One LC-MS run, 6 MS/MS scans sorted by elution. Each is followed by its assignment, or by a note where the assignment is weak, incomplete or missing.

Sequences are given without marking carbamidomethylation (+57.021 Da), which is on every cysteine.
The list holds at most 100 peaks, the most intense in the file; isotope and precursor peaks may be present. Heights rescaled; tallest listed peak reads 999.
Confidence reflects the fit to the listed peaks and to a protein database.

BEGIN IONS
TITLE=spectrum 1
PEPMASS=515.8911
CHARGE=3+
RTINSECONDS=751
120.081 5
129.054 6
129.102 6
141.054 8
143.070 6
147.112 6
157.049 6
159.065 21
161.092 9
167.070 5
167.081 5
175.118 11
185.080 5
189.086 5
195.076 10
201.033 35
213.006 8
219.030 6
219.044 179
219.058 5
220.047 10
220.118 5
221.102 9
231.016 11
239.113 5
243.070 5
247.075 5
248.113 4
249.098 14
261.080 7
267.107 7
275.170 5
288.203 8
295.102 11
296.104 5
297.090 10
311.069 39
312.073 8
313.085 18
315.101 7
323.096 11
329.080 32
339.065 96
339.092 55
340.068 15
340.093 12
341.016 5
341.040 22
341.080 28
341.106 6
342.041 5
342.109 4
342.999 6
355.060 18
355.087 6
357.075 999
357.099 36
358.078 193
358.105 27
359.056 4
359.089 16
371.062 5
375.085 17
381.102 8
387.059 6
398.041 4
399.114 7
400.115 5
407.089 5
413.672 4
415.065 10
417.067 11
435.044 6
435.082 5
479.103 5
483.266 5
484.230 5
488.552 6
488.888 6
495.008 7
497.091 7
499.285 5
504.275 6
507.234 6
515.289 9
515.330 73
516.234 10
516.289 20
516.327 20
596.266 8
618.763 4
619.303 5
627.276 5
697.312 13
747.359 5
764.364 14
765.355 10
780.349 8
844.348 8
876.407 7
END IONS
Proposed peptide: QM[Oxidation]QEHEQDSELR (low)
Assigned peaks: 175.118 y1, 288.203 y2, 504.275 y4, 619.303 y5, 747.359 y6, 876.407 y7, 507.234 y8++, 627.276 y10-NH3++

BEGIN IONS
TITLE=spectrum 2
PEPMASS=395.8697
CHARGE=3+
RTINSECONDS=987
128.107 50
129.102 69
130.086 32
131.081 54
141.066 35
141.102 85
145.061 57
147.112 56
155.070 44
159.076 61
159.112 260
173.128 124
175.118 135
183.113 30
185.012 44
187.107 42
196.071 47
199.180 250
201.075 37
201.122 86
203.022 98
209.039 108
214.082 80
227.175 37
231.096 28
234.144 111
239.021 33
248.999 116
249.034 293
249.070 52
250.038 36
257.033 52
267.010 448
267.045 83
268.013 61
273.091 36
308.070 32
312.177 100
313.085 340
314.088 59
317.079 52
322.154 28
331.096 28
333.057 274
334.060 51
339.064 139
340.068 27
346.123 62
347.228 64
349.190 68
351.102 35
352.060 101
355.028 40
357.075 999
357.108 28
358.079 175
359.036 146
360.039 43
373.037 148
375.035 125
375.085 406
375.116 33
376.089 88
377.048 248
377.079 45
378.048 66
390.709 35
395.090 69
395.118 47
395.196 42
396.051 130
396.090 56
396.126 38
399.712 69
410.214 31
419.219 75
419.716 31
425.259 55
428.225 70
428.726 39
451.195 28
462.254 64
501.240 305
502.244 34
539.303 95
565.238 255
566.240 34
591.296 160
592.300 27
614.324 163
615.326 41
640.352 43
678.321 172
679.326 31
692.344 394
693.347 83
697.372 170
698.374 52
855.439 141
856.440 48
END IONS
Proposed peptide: GSSVGTGTNLHR (fairly high)
Assigned peaks: 175.118 y1, 312.177 y2, 425.259 y3, 539.303 y4, 640.352 y5, 697.372 y6, 349.190 y6++, 399.712 y7++, 855.439 y8, 428.225 y8++, 145.061 b2, 390.709 y7-H2O++, 419.219 y8-H2O++, 214.082 b3-H2O, 419.716 y8-H2O++ isotope, 428.726 y8++ isotope, 698.374 y6 isotope, 856.440 y8 isotope

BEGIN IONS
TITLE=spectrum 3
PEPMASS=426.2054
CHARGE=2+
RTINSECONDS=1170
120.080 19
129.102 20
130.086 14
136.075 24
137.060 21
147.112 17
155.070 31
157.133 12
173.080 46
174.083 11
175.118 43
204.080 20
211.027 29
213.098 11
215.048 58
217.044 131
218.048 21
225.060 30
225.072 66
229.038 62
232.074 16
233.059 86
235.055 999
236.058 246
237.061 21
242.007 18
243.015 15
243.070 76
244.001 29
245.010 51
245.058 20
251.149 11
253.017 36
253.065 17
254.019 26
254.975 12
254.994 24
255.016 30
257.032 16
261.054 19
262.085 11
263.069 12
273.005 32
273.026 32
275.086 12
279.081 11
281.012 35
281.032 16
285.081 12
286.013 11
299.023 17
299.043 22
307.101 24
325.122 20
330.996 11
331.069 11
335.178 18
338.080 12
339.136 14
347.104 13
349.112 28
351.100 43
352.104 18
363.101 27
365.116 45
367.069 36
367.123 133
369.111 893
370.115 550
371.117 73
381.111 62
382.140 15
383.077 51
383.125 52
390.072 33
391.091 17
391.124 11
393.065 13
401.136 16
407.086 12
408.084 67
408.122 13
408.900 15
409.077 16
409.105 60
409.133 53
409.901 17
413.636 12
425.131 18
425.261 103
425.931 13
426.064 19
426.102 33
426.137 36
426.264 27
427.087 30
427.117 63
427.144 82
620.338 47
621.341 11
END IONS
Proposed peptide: ACPAGTFK (fairly high)
Assigned peaks: 147.112 y1, 620.338 y6, 232.074 b2, 129.102 y1-H2O, 130.086 y1-NH3, 204.080 a2, 120.080 immonium F, 621.341 y6 isotope

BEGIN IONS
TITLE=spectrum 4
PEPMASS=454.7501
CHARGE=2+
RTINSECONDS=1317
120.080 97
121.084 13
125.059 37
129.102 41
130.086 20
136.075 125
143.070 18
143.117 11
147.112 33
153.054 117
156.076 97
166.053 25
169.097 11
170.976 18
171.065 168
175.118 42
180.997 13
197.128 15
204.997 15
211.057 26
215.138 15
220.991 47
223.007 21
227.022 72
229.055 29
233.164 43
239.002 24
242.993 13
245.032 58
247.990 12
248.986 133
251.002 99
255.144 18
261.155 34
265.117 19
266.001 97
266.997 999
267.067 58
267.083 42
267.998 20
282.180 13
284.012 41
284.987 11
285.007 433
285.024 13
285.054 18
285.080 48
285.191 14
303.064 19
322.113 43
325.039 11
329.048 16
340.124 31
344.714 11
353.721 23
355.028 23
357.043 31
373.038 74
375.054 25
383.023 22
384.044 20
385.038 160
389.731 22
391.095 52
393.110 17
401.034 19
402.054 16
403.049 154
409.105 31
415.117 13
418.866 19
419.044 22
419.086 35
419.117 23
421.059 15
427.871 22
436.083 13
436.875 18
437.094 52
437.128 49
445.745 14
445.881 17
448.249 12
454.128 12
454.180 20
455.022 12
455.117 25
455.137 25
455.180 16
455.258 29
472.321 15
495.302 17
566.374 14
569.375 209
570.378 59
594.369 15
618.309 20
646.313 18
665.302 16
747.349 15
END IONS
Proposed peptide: SDHPAILR (fairly high)
Assigned peaks: 175.118 y1, 472.321 y4, 569.375 y5, 285.191 y5++, 353.721 y6++, 340.124 b3, 322.113 b3-H2O, 445.745 precursor-H2O++, 570.378 y5 isotope

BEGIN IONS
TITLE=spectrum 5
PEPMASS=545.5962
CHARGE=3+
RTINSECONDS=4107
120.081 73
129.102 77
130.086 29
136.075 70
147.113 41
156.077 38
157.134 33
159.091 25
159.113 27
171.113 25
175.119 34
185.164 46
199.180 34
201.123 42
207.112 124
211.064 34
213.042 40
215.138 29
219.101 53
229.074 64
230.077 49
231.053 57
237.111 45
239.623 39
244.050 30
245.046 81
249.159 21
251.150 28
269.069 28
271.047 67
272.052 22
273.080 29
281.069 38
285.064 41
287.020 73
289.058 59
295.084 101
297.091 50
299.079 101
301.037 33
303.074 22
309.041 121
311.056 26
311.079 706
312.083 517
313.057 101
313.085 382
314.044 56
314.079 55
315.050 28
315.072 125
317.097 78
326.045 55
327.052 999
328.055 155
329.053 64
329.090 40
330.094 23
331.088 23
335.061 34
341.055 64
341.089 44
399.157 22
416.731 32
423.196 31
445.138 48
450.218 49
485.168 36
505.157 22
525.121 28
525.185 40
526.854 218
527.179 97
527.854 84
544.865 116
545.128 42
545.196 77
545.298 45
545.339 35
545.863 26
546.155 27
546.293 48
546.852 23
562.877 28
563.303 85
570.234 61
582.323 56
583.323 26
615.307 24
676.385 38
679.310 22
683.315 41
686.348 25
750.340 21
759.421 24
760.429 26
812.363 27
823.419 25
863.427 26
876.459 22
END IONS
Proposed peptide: LHGDM[Oxidation]LEM[Oxidation]ILSSEK (fairly high)
Assigned peaks: 147.113 y1, 450.218 y4, 563.303 y5, 676.385 y6, 823.419 y7, 251.150 b2, 423.196 b4, 570.234 b5, 683.315 b6, 812.363 b7, 129.102 y1-H2O, 130.086 y1-NH3, 759.421 y7-CH4SO

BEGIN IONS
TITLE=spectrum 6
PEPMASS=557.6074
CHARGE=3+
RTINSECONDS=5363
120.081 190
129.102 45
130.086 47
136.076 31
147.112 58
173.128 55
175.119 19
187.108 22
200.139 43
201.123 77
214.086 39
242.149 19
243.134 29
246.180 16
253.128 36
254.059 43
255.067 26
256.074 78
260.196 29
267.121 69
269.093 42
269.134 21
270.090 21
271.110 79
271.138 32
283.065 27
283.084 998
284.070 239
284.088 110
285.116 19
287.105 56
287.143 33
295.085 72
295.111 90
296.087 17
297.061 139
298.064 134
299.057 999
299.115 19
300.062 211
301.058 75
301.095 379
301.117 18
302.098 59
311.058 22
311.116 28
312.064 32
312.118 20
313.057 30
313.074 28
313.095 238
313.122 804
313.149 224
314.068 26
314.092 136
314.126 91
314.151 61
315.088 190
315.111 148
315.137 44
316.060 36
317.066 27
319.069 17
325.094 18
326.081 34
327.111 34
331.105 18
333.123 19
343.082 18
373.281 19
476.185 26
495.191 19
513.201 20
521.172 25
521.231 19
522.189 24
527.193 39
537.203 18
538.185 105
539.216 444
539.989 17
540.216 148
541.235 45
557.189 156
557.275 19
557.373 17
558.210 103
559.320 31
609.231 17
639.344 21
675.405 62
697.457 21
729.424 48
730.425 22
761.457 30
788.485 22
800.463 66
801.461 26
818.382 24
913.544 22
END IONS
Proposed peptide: FM[Oxidation]QDASDVM[Oxidation]QLLLK (fairly high)
Assigned peaks: 147.112 y1, 260.196 y2, 373.281 y3, 761.457 y6, 295.111 b2, 609.231 b5, 129.102 y1-H2O, 130.086 y1-NH3, 697.457 y6-CH4SO, 521.172 b4-NH3, 120.081 immonium F
Probably mixed in: SLLAGLSLPSR [z=2] - 175.119 y1, 201.123 b2, 559.320 y5, 729.424 y7, 800.463 y8, 913.544 y9

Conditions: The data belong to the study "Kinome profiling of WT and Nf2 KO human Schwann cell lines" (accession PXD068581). In terms of species, the sample is from Homo sapiens. Digestion: trypsin. The measurements used Q Exactive HF as the mass spectrometer and HCD for fragmentation.